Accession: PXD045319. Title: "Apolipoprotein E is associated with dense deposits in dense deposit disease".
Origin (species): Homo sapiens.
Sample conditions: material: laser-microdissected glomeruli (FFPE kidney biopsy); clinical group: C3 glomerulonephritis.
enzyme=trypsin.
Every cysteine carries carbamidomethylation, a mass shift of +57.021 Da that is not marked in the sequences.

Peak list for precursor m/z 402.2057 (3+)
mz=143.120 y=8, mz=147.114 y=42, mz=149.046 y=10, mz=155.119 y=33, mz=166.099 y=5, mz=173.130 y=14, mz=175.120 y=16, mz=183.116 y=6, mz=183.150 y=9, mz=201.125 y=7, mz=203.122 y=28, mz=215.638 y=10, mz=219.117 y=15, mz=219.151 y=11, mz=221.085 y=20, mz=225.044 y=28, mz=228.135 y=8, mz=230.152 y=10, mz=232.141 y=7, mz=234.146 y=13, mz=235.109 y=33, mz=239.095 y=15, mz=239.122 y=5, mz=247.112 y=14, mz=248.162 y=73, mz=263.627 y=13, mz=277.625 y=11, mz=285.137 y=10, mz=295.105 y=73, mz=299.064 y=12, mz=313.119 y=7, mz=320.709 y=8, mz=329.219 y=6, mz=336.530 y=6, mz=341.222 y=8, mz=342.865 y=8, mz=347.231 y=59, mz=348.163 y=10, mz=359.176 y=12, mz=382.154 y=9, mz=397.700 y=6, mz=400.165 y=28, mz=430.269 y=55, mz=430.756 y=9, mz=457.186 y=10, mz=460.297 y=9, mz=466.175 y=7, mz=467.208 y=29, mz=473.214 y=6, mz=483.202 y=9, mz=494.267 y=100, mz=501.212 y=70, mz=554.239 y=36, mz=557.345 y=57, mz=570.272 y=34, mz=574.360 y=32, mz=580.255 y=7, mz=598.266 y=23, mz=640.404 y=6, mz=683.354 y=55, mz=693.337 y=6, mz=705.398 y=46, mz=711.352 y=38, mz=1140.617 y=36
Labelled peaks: 147.11 (y1+) | 248.16 (y2+) | 347.23 (y3+) | 494.27 (y4+) | 400.17 (b3+) | 501.21 (b4+) | 598.27 (b5+) | 711.35 (b6+) | 230.15 (y2-H2O+) | 329.22 (y3-H2O+) | 430.27 (y4-CH4SO+) | 239.12 (y4-NH3++) | 640.40 (y6-CH4SO+) | 382.15 (b3-H2O+) | 483.20 (b4-H2O+) | 580.26 (b5-H2O+) | 693.34 (b6-H2O+) | 235.11 (a2+) | 473.21 (a4+) | 570.27 (a5+) | 683.35 (a6+) | 348.16 (int M[+15.9949]VT)
Best candidate: DFHTPIM[+15.9949]VTK
Match probability: 0.99
Mods: oxidation on M7 | Elemental formula: C54H85N13O16S | Share of listed intensity explained: 49% | Cleavages seen: 7 of 9 | Species: Homo sapiens